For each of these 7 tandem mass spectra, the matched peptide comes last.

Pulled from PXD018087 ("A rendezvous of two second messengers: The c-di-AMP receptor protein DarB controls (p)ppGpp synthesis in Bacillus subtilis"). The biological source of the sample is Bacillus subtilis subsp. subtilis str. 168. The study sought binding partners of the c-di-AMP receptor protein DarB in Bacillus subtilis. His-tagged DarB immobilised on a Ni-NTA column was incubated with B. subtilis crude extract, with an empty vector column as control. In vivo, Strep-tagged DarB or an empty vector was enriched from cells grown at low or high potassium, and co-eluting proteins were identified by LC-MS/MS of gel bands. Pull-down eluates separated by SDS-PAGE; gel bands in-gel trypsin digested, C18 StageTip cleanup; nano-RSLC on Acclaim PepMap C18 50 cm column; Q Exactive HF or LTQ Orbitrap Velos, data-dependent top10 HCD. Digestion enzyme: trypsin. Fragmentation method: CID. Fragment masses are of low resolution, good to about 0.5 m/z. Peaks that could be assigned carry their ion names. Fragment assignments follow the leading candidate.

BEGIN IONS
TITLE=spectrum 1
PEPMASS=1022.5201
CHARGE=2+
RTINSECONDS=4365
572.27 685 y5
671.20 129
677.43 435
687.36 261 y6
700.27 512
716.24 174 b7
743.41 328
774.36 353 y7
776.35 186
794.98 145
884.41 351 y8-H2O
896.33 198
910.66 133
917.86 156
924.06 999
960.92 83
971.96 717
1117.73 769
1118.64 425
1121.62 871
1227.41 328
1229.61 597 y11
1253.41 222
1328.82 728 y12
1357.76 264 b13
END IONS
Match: SASQENVVIVDQSDIANVR, 0.90
Formula: C84H142N26O33
Share of listed intensity explained: 34%

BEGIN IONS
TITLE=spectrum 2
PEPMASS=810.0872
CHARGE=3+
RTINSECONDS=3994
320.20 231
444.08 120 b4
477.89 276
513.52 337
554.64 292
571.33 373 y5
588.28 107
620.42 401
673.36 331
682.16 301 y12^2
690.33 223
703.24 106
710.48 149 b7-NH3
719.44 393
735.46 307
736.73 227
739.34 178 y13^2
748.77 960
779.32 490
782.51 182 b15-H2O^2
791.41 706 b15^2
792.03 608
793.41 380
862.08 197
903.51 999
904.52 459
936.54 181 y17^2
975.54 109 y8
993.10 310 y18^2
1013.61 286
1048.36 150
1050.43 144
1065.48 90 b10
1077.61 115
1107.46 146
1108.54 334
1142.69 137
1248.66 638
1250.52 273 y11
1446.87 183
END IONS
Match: SVQELLGHSNLSSTQIYTHVSK, 0.90
Formula: C105H170N30O36
Share of listed intensity explained: 24%

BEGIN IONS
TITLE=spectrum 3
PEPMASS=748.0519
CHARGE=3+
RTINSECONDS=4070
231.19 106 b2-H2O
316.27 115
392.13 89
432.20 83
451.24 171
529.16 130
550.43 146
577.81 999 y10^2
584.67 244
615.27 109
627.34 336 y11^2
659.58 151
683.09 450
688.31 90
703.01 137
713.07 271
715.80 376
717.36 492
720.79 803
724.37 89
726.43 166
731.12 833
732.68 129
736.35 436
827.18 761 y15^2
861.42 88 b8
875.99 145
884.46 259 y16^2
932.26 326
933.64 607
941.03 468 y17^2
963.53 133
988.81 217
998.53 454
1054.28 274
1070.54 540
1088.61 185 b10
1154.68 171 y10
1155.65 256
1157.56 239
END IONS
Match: M(+15.99)TINNGTLQVPGANIHYQVR, 0.90
Formula: C96H156N30O30S
Share of listed intensity explained: 28%

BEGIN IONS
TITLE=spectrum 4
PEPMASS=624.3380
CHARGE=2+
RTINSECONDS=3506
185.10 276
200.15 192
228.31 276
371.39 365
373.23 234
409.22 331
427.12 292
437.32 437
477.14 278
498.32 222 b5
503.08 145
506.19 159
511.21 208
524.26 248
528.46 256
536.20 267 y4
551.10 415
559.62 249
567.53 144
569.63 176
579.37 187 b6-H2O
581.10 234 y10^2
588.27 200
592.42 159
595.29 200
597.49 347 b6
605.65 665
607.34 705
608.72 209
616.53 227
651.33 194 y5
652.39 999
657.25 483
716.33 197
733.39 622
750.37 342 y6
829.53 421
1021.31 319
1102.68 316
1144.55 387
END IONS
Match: SAILLVDM(+15.99)QNK, 0.90
Formula: C53H94N14O18S
Share of listed intensity explained: 14%

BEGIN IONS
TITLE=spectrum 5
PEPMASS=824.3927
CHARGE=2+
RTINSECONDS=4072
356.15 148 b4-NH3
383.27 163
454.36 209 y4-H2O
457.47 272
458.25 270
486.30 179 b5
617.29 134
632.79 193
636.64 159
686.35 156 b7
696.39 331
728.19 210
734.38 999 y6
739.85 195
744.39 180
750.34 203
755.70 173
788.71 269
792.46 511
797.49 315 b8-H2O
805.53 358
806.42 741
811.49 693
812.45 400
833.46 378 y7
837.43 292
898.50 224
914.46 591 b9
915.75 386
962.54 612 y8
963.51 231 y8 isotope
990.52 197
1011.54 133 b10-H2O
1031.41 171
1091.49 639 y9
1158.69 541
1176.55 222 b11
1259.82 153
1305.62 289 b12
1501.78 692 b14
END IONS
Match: AVSDLAEEVDM(+15.99)EPVK, 0.99
Formula: C69H114N16O28S
Share of listed intensity explained: 44%

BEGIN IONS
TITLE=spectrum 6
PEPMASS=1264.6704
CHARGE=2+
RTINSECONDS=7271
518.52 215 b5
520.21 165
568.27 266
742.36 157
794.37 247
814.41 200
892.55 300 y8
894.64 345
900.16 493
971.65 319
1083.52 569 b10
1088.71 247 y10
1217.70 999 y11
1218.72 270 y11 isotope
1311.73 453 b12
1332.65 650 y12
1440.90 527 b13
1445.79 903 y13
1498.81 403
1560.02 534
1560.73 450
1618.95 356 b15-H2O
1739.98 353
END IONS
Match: ALM(+15.99)ADPELLILDEPVTGLDFIAR, 0.90
Formula: C114H186N26O36S
Share of listed intensity explained: 58%

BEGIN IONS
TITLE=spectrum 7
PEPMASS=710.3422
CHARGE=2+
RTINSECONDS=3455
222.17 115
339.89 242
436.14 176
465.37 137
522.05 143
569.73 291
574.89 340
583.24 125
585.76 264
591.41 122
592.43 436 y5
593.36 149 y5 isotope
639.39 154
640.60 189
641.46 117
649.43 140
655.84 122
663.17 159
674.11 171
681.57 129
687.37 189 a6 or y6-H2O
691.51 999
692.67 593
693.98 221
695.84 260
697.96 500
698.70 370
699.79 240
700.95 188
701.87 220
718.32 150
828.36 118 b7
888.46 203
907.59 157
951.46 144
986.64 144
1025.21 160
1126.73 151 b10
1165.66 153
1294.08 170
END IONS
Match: ENNIDEIGQLM(+15.99)K, 0.90
Formula: C58H98N16O23S
Share of listed intensity explained: 12%